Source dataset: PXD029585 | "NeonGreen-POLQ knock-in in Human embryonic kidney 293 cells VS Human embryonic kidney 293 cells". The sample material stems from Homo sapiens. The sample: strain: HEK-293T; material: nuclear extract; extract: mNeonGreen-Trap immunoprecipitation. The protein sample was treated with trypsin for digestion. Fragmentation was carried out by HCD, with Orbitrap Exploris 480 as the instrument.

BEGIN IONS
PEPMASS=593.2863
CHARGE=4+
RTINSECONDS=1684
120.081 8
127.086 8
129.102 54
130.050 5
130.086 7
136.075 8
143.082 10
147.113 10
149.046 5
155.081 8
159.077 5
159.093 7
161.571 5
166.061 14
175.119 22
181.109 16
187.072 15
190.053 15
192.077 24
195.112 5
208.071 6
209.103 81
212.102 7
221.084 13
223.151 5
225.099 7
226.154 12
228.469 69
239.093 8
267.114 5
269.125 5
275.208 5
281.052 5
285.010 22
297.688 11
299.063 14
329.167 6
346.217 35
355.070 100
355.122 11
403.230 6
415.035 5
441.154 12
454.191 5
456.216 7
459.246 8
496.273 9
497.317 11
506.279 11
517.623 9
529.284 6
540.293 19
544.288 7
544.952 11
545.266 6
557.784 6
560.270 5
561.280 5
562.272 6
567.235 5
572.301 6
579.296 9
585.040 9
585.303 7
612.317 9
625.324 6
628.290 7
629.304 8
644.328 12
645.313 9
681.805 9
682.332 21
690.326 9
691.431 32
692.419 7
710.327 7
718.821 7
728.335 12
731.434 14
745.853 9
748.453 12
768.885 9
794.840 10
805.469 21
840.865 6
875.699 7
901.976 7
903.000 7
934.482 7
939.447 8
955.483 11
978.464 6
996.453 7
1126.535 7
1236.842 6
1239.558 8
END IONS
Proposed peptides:
1. AHPC[Dioxidation]LRPEGEQEGEGGPPPRPK, probability 85%
2. something else, probability 15%
Formula: C99H156N32O34S; Theoretical neutral mass: 2369.1182 Da; Precursor mass error: -0.9 ppm; Bond coverage: 11 of 21; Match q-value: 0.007; Species: Homo sapiens; Order taken from the database: A1-H2, P3-C4, L5-R6, P7-E12, P19-P21
Peaks accounted for: 129.102 = y1-H2O, 130.086 = y1-NH3, 147.113 = y1, 181.109 = a2, 209.103 = b2, 212.102 = int GGP, 221.084 = b4 2+, 226.154 = y2-H2O, 297.688 = y5 2+, 346.217 = y6 2+, 403.230 = y8 2+, 441.154 = b4, 459.246 = y9-NH3 2+, 496.273 = y10 2+, 497.317 = y4, 691.431 = y6, 710.327 = b6, 718.821 = b13 2+, 728.335 = int PC[Dioxidation]LRPE, 731.434 = y7-NH3, 748.453 = y7, 805.469 = y8